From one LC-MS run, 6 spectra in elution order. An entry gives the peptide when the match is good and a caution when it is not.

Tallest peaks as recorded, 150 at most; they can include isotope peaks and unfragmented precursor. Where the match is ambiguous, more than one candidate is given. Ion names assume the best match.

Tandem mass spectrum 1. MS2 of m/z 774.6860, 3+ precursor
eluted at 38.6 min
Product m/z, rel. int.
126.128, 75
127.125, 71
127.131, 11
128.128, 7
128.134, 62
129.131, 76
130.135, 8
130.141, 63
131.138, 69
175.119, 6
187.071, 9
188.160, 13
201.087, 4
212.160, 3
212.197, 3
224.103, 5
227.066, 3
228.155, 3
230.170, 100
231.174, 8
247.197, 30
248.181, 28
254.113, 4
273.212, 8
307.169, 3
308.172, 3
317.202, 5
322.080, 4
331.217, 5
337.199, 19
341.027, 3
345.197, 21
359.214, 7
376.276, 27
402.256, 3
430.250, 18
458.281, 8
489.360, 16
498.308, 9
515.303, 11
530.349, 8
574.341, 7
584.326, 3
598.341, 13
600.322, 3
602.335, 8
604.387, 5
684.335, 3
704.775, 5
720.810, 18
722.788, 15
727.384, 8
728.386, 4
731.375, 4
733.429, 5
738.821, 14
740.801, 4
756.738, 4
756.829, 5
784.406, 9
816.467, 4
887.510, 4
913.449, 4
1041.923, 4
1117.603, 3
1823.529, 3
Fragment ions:
- 126.128: tag reporter
- 127.125: tag reporter
- 127.131: tag reporter
- 128.128: tag reporter
- 128.134: tag reporter
- 129.131: tag reporter
- 130.135: tag reporter
- 130.141: tag reporter
- 131.138: tag reporter
- 230.170: intact tag
- 231.174: intact tag isotope
- 317.202: a(1)+
- 345.197: b(1)+
- 376.276: y(1)+
- 458.281: b(2)+
- 489.360: y(2)+
- 515.303: b(3)+
- 574.341: a(4)+
- 584.326: b(4)-H2O+
- 602.335: b(4)+
- 604.387: y(3)+
- 731.375: b(5)+
- 733.429: y(4)+
- 816.467: y(5)-CH4SO+
- 887.510: y(6)-CH4SO+
Peptide candidates:
#1 [TMT6plex]-DIGSES[Phospho]TEDQAM[Oxidation]EDIK[TMT6plex] 75%
#2 [TMT6plex]-DIGSEST[Phospho]EDQAM[Oxidation]EDIK[TMT6plex] 25%
Measured neutral mass: 2321.036 Da

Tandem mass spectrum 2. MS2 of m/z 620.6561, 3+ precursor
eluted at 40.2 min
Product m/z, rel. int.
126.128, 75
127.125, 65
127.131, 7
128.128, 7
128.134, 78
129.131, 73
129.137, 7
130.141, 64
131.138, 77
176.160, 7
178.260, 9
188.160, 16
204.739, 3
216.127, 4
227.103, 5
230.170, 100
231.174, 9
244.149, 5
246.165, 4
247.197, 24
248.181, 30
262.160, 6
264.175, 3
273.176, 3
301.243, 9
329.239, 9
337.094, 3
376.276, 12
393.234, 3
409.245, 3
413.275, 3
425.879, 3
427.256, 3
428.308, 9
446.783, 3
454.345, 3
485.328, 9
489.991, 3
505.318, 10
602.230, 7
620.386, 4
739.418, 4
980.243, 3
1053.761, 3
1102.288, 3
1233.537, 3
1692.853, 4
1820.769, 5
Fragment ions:
- 126.128: tag reporter
- 127.125: tag reporter
- 127.131: tag reporter
- 128.128: tag reporter
- 128.134: tag reporter
- 129.131: tag reporter
- 129.137: tag reporter
- 130.141: tag reporter
- 131.138: tag reporter
- 230.170: intact tag
- 231.174: intact tag isotope
- 301.243: a(1)+
- 329.239: b(1)+
- 376.276: y(1)+
- 428.308: b(2)+
- 485.328: b(3)+
- 505.318: y(2)+
- 739.418: y(4)+
Peptide candidates:
#1 [TMT6plex]-VVGQTT[Phospho]PESFEK[TMT6plex] 75%
#2 [TMT6plex]-VVGQT[Phospho]TPESFEK[TMT6plex] 25%
Measured neutral mass: 1858.946 Da

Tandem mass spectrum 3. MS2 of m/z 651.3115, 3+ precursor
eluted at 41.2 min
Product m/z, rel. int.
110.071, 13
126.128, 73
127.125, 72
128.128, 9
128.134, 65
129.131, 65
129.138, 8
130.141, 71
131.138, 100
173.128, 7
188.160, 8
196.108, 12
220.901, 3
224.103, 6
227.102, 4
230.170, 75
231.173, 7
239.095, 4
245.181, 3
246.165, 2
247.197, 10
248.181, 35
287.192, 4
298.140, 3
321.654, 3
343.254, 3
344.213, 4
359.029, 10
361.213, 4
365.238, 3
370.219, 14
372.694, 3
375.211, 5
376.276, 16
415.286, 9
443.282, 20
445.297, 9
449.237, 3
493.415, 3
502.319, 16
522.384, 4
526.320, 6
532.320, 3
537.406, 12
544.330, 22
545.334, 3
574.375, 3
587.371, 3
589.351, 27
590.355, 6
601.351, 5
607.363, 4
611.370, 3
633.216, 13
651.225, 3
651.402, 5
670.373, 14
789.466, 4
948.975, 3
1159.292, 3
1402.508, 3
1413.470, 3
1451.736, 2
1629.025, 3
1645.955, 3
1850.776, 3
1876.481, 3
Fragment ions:
- 126.128: tag reporter
- 127.125: tag reporter
- 128.128: tag reporter
- 128.134: tag reporter
- 129.131: tag reporter
- 129.138: tag reporter
- 130.141: tag reporter
- 131.138: tag reporter
- 230.170: intact tag
- 231.173: intact tag isotope
- 287.192: b(1)+
- 298.140: PEA internal
- 344.213: b(2)+
- 376.276: y(1)+
- 415.286: a(3)+
- 443.282: b(3)+
- 445.297: y(2)-H3PO4+
- 502.319: y(3)-H3PO4+
- 526.320: b(4)-H2O+
- 544.330: b(4)+
- 545.334: b(4)+ isotope
- 589.351: y(4)-H3PO4+
- 590.355: y(4)-H3PO4+ isotope
- 601.351: b(5)+
- 670.373: b(6)-H3PO4+
- 789.466: y(6)-H3PO4+
Peptide candidates:
#1 [TMT6plex]-GGVTGS[Phospho]PEASISGS[Phospho]K[TMT6plex] 95%
Modified residues: a TMT 6/10/11-plex tag on the N-terminus, phosphorylation on S6, phosphorylation on S14 and a TMT 6/10/11-plex tag on K15; Molecular formula: C70[13C]8H134N18[15N]2O33P2; Error: +1.0 ppm; Share of listed intensity explained: 75%; Measured neutral mass: 1950.913 Da; Order not fixed by the main ion series: S6-S14

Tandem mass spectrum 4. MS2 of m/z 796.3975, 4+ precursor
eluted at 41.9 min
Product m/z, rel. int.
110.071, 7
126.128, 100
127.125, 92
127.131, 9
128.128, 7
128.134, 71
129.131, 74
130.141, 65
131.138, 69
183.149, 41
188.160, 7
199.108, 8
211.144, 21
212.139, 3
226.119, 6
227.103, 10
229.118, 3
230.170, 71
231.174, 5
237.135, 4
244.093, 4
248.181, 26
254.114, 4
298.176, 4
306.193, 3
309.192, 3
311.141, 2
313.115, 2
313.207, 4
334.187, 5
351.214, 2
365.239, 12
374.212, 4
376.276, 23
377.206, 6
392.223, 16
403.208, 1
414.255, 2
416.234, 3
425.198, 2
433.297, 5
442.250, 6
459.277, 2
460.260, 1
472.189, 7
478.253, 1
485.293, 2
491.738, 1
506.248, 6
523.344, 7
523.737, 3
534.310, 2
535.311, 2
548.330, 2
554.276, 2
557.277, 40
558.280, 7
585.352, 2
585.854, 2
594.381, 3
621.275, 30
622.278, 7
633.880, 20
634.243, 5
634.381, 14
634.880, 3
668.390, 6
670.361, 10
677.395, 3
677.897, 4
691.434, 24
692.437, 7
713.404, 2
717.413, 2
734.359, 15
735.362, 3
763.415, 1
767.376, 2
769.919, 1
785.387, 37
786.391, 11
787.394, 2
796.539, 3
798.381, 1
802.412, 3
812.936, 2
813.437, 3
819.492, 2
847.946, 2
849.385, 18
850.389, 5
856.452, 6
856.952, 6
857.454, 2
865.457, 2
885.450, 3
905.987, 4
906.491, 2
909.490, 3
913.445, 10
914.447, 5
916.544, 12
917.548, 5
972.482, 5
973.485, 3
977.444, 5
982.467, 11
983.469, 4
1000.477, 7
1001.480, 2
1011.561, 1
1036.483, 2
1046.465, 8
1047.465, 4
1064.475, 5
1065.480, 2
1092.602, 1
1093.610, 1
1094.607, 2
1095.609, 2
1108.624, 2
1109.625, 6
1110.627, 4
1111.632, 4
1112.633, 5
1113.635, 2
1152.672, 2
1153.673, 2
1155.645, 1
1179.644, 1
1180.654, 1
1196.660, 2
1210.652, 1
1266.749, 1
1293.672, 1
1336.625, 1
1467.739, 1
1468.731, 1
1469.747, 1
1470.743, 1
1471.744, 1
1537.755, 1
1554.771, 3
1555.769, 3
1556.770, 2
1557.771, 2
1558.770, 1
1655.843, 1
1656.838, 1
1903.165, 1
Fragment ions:
- 126.128: tag reporter
- 127.125: tag reporter
- 127.131: tag reporter
- 128.128: tag reporter
- 128.134: tag reporter
- 129.131: tag reporter
- 130.141: tag reporter
- 131.138: tag reporter
- 230.170: intact tag
- 231.174: intact tag isotope
- 298.176: SPL internal
- 351.214: PPR internal
- 376.276: y(1)+
- 377.206: b(1)+
- 442.250: b(2)-CH4SO+
- 478.253: a(2)+
- 506.248: b(2)+
- 523.344: y(2)+
- 557.277: b(3)-CH4SO+
- 558.280: b(3)-CH4SO+ isotope
- 585.352: y(8)++
- 585.854: y(8)++ isotope
- 594.381: y(3)+
- 621.275: b(3)+
- 622.278: b(3)+ isotope
- 633.880: y(9)++
- 634.381: y(9)++ isotope
- 634.880: y(9)++ 2nd isotope
- 668.390: y(10)-H3PO4++
- 670.361: b(4)-CH4SO+
- 691.434: y(4)+
- 692.437: y(4)+ isotope
- 734.359: b(4)+
- 735.362: b(4)+ isotope
- 785.387: b(5)-CH4SO+
- 786.391: b(5)-CH4SO+ isotope
- 787.394: b(5)-CH4SO+ 2nd isotope
- 812.936: y(13)-H3PO4++
- 813.437: y(13)-H3PO4++ isotope
- 819.492: y(5)+
- 849.385: b(5)+
- 850.389: b(5)+ isotope
- 856.452: y(14)-H3PO4++
- 856.952: y(14)-H3PO4++ isotope
- 857.454: y(14)-H3PO4++ 2nd isotope
- 905.987: y(15)-H3PO4++
- 906.491: y(15)-H3PO4++ isotope
- 913.445: b(6)-CH4SO+
- 914.447: b(6)-CH4SO+ isotope
- 916.544: y(6)+
- 917.548: y(6)+ isotope
- 977.444: b(6)+
- 1000.477: b(7)-CH4SO+
- 1001.480: b(7)-CH4SO+ isotope
- 1036.483: a(7)+
- 1046.465: b(7)-H2O+
- 1047.465: b(7)-H2O+ isotope
- 1064.475: b(7)+
- 1065.480: b(7)+ isotope
- 1152.672: y(8)-NH3+
- 1153.673: y(8)-NH3+ isotope
- 1266.749: y(9)+
Peptide candidates:
#1 [TMT6plex]-M[Oxidation]EDLDQSPLVSSSDS[Phospho]PPRPQPAFK[TMT6plex] 40%
#2 [TMT6plex]-M[Oxidation]EDLDQSPLVSS[Phospho]SDSPPRPQPAFK[TMT6plex] 25%
#3 [TMT6plex]-M[Oxidation]EDLDQSPLVSSS[Phospho]DSPPRPQPAFK[TMT6plex] 20%
Measured neutral mass: 3181.561 Da

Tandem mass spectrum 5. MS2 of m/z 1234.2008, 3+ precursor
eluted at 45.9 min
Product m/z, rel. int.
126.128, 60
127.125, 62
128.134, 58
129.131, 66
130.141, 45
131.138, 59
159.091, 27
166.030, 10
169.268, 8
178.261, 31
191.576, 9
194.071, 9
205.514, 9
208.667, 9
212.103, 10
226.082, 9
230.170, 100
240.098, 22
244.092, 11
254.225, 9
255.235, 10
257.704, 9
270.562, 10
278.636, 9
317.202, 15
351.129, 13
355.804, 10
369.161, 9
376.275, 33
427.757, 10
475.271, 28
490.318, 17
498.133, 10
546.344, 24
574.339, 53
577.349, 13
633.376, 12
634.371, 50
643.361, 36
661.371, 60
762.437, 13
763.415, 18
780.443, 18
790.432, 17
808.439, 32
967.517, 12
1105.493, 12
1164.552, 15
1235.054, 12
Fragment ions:
- 126.128: tag reporter
- 127.125: tag reporter
- 128.134: tag reporter
- 129.131: tag reporter
- 130.141: tag reporter
- 131.138: tag reporter
- 159.091: W immonium
- 230.170: intact tag
- 244.092: QD internal
- 317.202: b(1)+
- 376.275: y(1)+
- 475.271: b(3)+
- 490.318: y(2)+
- 546.344: a(4)+
- 574.339: b(4)+
- 577.349: y(3)+
- 633.376: a(5)+
- 634.371: y(4)+
- 643.361: b(5)-H2O+
- 661.371: b(5)+
- 763.415: y(5)+
- 780.443: a(6)+
- 790.432: b(6)-H2O+
- 808.439: b(6)+
Peptide candidates:
#1 [TMT6plex]-STGVSFWT[Phospho]QDSDENEQEQQSDTEEGSNK[TMT6plex] 30%
#2 [TMT6plex]-STGVSFWTQDSDENEQEQQS[Phospho]DTEEGSNK[TMT6plex] 30%
#3 [TMT6plex]-STGVSFWTQDSDENEQEQQSDT[Phospho]EEGSNK[TMT6plex] 15%
#4 [TMT6plex]-STGVSFWTQDS[Phospho]DENEQEQQSDTEEGSNK[TMT6plex] 15%
Measured neutral mass: 3699.581 Da

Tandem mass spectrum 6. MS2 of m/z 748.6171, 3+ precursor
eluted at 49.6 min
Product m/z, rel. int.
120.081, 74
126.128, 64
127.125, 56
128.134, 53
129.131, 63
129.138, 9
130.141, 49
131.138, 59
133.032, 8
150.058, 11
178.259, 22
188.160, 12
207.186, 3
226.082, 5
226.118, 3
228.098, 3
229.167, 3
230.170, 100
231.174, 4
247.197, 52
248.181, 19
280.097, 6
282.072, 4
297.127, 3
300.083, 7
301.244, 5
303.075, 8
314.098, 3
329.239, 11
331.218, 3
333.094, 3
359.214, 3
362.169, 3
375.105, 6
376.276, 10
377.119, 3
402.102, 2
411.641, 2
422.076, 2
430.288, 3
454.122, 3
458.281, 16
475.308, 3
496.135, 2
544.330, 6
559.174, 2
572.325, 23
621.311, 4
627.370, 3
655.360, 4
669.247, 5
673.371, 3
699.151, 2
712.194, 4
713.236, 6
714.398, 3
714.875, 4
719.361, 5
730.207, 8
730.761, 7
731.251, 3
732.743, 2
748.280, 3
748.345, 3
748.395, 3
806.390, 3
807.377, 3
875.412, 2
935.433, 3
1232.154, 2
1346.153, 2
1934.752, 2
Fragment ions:
- 120.081: F immonium
- 126.128: tag reporter
- 127.125: tag reporter
- 128.134: tag reporter
- 129.131: tag reporter
- 129.138: tag reporter
- 130.141: tag reporter
- 131.138: tag reporter
- 150.058: y(1)+
- 230.170: intact tag
- 231.174: intact tag isotope
- 297.127: y(2)+
- 301.244: a(1)+
- 329.239: b(1)+
- 430.288: a(2)+
- 458.281: b(2)+
- 544.330: a(3)+
- 572.325: b(3)+
- 655.360: b(4)-CH4SO+
- 719.361: b(4)+
- 806.390: b(5)+
- 875.412: b(6)-H3PO4+
Peptide candidates:
#1 [TMT6plex]-VENM[Oxidation]SS[Phospho]NQDGNDSDEFM 50%
#2 [TMT6plex]-VENM[Oxidation]SSNQDGNDS[Phospho]DEFM 45%
Measured neutral mass: 2242.829 Da

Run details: The sample comes from Homo sapiens. Conditions of this sample: strain: SGBS; material: preadipocyte cells; extract: TiO2-enriched phosphopeptides; multiplexed conditions: control and GPR146 knockdown, 3 replicates each. Digestion: trypsin. The instrument in this experiment was Orbitrap Fusion Lumos; ions were fragmented by HCD.